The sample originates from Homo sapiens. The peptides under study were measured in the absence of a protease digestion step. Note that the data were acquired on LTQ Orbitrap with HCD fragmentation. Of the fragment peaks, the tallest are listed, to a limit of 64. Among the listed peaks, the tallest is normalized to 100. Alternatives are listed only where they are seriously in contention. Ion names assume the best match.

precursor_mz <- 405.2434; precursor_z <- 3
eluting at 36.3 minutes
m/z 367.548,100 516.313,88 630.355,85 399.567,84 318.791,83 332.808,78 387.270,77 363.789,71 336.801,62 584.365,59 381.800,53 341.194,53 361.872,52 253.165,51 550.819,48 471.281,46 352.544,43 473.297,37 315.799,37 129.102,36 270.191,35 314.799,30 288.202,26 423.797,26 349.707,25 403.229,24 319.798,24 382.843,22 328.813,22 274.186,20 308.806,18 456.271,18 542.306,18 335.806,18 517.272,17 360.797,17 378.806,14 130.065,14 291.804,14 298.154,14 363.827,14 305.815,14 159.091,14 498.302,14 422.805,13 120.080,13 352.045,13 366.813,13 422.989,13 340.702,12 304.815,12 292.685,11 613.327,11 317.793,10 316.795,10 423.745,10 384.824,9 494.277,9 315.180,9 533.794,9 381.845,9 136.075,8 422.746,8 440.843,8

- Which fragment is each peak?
  y(2) = 288.202, y(3) = 387.270, y(4) = 516.313, y(5) = 630.355, y(8) 2+ = 550.819, y(8) 3+ = 367.548, b(2) = 270.191, b(3) = 456.271, b(4) = 584.365, b(4) 2+ = 292.685, b(5) 2+ = 349.707, y(4)-H2O = 498.302, y(5)-NH3 = 613.327, y(8)-NH3 2+ = 542.306, b(2)-NH3 = 253.165, b(5)-H2O 2+ = 340.702, b(5)-NH3 2+ = 341.194, prec-NH3 3+ = 399.567, int. RWK = 471.281, Imm-W = 159.091

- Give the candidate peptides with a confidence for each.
  1) IRWKNEVRI (confidence 99%)